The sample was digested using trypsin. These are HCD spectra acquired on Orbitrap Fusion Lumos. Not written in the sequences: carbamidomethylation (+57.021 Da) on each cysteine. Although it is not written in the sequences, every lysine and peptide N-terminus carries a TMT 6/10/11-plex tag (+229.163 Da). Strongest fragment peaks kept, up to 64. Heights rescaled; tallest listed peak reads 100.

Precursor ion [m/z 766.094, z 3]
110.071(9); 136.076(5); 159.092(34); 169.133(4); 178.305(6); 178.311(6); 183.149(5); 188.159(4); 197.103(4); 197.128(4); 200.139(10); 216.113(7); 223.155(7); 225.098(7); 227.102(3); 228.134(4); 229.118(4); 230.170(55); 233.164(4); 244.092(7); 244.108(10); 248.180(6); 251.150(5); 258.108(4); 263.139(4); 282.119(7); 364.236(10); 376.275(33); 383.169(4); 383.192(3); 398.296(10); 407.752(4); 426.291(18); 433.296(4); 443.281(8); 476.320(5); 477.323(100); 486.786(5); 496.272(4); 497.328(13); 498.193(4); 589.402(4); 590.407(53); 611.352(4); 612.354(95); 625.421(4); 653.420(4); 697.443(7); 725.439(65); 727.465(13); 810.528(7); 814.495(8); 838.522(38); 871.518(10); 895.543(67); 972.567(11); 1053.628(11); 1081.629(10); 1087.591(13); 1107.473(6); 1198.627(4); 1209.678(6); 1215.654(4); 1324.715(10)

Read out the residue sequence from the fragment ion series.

With m/z 766.094 and charge 3+, the precursor has a neutral mass of 2295.260 Da.

y ions read from the C-terminal end; the starting point is water plus a proton (19.018):
y1 376.275: +357.257 = K(+229.16)
y2 477.323: +101.048 = T
y3 590.407: +113.084 = L/I
y4 727.465: +137.058 = H
y5 814.495: +87.030 = S
y6 871.518: +57.023 = G
y7 972.567: +101.049 = T
y8 1087.591: +115.024 = D
y9 1215.654: +128.063 = Q
What remains between the final y ion and the whole peptide (MH+)? 1080.61 = an unread stretch

b series (read from the N-terminus; start 1.007, a proton):
b2 426.291: +425.284 = a gap (could be P + V, after taking off the terminal +229.16, in either order)
b3 497.328: +71.037 = A
b4 612.354: +115.026 = D
b5 725.439: +113.085 = L/I
b6 838.522: +113.083 = L/I
b7 895.543: +57.021 = G
b8 1081.629: +186.086 = W
b9 1209.678: +128.049 = Q
b10 1324.715: +115.037 = D

Putting the steps together: <gap 425.284>ADLLGWQDTGSHLTK. This is not a full sequence. L is written for L/I.

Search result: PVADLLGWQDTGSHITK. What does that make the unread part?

425.284 = [TMT6plex]-PV (calculated 425.284)
The peptide's calculated mass is 2295.263 Da.

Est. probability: 0.99
Ions assigned:
mz,ion
110.071,immonium H
159.092,immonium W
197.103,int. SH-CO
216.113,int. GW-CO
223.155,int. HI-CO
225.098,int. SH
229.118,int. DL
230.170,intact tag
244.092,int. QD
244.108,int. GW
251.150,int. HI
282.119,int. GSH
364.236,y4++
376.275,y1
383.169,int. TGSH
398.296,a2
407.752,y5++
426.291,b2
477.323,y2
486.786,y7++
497.328,b3
590.407,y3
612.354,b4
697.443,a5
725.439,b5
727.465,y4
810.528,a6
814.495,y5
838.522,b6
871.518,y6
895.543,b7
972.567,y7
1053.628,a8
1081.629,b8
1087.591,y8
1198.627,y9-NH3
1209.678,b9
1215.654,y9
1324.715,b10